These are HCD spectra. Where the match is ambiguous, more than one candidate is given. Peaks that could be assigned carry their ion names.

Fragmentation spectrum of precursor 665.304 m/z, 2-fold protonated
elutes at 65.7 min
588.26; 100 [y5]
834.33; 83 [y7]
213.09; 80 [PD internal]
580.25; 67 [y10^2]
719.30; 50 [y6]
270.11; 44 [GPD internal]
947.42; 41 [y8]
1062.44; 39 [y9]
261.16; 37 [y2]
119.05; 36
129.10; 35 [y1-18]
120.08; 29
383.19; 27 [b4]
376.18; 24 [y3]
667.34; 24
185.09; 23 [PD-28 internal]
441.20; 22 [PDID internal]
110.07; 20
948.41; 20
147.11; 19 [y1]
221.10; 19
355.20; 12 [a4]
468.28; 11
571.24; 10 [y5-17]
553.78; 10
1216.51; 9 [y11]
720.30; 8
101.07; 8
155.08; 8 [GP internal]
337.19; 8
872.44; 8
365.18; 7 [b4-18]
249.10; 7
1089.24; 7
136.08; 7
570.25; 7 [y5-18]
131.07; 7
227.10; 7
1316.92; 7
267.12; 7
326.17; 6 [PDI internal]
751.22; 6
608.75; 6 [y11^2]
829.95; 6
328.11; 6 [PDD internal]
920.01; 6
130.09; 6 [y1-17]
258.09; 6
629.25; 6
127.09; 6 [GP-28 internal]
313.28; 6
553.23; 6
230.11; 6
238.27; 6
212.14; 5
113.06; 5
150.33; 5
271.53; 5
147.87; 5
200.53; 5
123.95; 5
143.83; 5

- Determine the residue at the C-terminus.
  Lysine (K).

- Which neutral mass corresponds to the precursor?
  That works out to 1328.593 Da: (m/z − 1.00728) × 2.

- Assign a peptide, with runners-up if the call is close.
  LGPDIDMPDDNK
ID confidence: 0.99

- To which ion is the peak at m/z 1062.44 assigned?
  The annotation at m/z 1062.44 is y9, which stands for the last 9 residues (DIDMPDDNK), charge 1+.